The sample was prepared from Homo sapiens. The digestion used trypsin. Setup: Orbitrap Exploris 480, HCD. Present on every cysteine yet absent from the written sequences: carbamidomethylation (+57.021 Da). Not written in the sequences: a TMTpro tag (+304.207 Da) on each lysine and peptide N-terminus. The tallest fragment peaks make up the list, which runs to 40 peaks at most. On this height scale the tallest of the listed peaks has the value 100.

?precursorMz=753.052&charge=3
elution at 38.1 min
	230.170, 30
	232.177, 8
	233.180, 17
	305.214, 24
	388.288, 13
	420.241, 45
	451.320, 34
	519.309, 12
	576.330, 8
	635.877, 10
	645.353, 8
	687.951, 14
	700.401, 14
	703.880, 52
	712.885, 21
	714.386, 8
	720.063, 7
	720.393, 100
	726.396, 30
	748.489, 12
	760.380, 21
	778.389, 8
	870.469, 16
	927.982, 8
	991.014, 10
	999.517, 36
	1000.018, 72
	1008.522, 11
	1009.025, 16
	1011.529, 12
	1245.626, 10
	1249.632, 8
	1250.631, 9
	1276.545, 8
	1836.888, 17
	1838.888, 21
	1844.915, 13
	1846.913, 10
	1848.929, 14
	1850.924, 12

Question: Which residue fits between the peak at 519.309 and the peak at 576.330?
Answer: The spacing of 57.021 matches glycine (G), whose residue mass is 57.021.

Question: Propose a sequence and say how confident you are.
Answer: {"DVGS(ph)DEEEEKK": "high"}

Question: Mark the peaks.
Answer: {"cleaved tag": 305.21, "b1": 420.24, "y1": 451.32, "b2": 519.31, "b3": 576.33, "y5(2+)": 635.88, "b4-H3PO4": 645.35, "y6(2+)": 700.40, "precursor-H3PO4(3+)": 720.39, "b5-H3PO4": 760.38, "y10-H3PO4(2+)": 870.47, "b9-H3PO4": 1276.55}

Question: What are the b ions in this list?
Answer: b1, b2 and b3.

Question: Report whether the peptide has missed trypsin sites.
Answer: Uncut after K10; total 1.